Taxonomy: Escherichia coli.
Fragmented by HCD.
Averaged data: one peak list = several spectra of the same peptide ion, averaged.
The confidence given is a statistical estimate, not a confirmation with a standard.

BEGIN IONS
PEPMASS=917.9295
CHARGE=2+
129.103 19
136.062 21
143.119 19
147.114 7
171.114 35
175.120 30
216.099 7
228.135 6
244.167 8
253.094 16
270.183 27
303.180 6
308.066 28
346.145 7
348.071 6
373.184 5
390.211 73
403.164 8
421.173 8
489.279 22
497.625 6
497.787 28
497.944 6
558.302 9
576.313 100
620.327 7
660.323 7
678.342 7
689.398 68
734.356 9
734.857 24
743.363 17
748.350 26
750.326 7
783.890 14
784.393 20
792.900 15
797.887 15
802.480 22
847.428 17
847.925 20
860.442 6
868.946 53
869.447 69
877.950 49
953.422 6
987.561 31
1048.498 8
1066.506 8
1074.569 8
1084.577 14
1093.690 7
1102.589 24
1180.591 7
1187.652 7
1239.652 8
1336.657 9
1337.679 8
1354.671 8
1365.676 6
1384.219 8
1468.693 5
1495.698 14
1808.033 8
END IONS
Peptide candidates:
  AVVMDH[Phospho]DANIISVSQR (confidence 0.99)
Mods: phosphorylation on H6
Chemical formula: C73H124N23O28PS
Cleavages seen: 11 of 15
Fragment assignments: y1 175.120, y2 303.180, y3 390.211, y4 489.279, y5 576.313, y6 689.398, y7 802.480, y9 987.561, y10 1102.589, b2 171.114, b3 270.183, y3-NH3 373.184, y5-H2O 558.302, y10-H2O 1084.577, a2 143.119, precursor-H3PO4^2 868.946, internal SQ 216.099, internal NI 228.135, internal VMD 346.145, precursor-H3PO4^2 isotope 869.447